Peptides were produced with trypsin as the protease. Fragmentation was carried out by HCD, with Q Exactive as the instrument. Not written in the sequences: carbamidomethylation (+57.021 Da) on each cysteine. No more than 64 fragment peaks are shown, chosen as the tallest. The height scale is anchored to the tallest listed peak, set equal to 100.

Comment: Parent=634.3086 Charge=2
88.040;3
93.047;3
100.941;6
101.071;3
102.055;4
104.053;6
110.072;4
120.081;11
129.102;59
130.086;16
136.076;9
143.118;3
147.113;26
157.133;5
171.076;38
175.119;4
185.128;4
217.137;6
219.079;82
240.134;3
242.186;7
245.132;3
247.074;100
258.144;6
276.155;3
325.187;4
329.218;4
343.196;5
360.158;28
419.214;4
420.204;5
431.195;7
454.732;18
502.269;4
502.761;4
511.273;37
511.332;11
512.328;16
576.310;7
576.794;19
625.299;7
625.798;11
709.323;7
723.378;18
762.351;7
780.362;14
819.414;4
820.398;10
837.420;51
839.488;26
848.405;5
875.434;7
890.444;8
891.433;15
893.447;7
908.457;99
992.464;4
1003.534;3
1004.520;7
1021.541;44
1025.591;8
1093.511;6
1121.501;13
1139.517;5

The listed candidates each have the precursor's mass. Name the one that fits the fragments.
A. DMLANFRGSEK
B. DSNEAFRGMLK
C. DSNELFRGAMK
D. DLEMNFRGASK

Answer A: DMLANFRGSEK.

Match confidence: 99%
Fragment annotation:
a1: 88.040
immonium E: 102.055
immonium M: 104.053
immonium F: 120.081
y1-H2O: 129.102
y1-NH3: 130.086
y1: 147.113
internal-LA-CO: 157.133
internal-LA: 185.128
internal-ML-CO: 217.137
a2: 219.079
internal-ML: 245.132
b2: 247.074
y2-H2O: 258.144
y2: 276.155
b3: 360.158
y7²⁺: 419.214
y4: 420.204
b4: 431.195
y8²⁺: 454.732
y9-H2O²⁺: 502.269
y9-NH3²⁺: 502.761
y9²⁺: 511.273
y5: 576.310
y10²⁺: 576.794
precursor-H2O²⁺: 625.299
precursor-NH3²⁺: 625.798
y6: 723.378
y7-H2O: 819.414
y7-NH3: 820.398
y7: 837.420
b7: 848.405
y8-H2O: 890.444
y8-NH3: 891.433
y8: 908.457
b9: 992.464
y9-H2O: 1003.534
y9-NH3: 1004.520
y9: 1021.541
a10: 1093.511
b10: 1121.501